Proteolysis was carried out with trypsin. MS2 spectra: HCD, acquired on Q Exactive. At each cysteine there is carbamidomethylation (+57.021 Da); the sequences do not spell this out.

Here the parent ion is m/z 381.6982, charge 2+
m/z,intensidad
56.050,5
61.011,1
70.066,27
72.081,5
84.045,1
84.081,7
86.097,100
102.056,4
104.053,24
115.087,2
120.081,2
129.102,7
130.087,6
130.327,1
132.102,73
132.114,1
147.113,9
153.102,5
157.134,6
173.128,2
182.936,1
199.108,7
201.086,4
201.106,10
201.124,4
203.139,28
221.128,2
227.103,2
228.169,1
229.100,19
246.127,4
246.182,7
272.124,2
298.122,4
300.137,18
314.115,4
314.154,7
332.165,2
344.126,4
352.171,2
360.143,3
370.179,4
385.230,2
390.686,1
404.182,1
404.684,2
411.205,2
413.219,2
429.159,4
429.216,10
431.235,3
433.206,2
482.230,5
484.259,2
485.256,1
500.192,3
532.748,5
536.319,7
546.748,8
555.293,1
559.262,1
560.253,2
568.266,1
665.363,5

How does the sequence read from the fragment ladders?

Precursor m/z 381.6982, charge 2+, neutral mass 761.382 Da.

Reading from the C-terminal end, the y series starts at water plus a proton (19.018):
y1 132.102: +113.084 = L/I
y2 203.139: +71.037 = A
y4 431.235: +228.096 = maybe D + L/I, or E + V, or M + P, or N + N; order not shown
From the last y ion to the intact peptide (MH+): 331.15 = a gap that this step does not resolve

b ions: N-terminus first, starting mass one proton (1.007):
b2 201.124: +200.117 = maybe L/I + S, or T + V; order not shown
b3 332.165: +131.041 = M
b4 429.216: +97.051 = P
b5 560.253: +131.037 = M
MH+ - H2O - last b ion: 184.13 = maybe A + L/I; order not shown

Together the steps give [200.117 Da]MPMAL, with each open stretch written as its mass. Any L could be I.

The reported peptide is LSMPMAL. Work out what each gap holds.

200.117 Da is LS, whose residues add up to 200.116.
Calculated mass 761.382 Da; observed 761.382 Da.

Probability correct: 0.95
Matched peaks: immonium P = 70.066, immonium L/I = 86.097, immonium M = 104.053, y1 = 132.102, a2 = 173.128, MP-CO internal = 201.106, b2 = 201.124, y2 = 203.139, MP internal = 229.100, PMA internal = 300.137, b3-H2O = 314.154, b3 = 332.165, MPM internal = 360.143, b4-H2O = 411.205, y4-H2O = 413.219, b4 = 429.216, y4 = 431.235, b5 = 560.253